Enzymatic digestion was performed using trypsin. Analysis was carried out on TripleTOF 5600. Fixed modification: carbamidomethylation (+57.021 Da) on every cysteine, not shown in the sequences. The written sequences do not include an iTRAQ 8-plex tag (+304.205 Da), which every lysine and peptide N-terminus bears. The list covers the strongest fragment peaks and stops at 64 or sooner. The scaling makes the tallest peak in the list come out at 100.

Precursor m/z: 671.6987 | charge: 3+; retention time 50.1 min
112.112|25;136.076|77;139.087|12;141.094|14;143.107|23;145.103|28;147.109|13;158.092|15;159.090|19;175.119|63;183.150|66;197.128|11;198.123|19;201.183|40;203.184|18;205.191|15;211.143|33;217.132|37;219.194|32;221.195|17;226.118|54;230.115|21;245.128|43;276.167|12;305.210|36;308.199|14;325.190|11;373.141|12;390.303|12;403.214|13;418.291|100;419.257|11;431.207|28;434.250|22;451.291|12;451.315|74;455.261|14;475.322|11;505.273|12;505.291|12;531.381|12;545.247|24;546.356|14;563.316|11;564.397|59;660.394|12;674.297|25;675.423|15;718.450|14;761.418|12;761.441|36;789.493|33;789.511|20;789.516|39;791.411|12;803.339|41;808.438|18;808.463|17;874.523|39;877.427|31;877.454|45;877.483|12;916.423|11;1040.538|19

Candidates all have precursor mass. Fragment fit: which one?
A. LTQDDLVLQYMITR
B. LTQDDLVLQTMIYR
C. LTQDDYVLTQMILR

Best fit: C

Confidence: high, 99%
Peak assignments: 175.119 = y1 | 660.394 = y5 | 761.441 = y6 | 874.523 = y7 | 418.291 = b1 | 877.454 = b5 | 1040.538 = b6 | 158.092 = y1-NH3 | 390.303 = a1 | 136.076 = immonium Y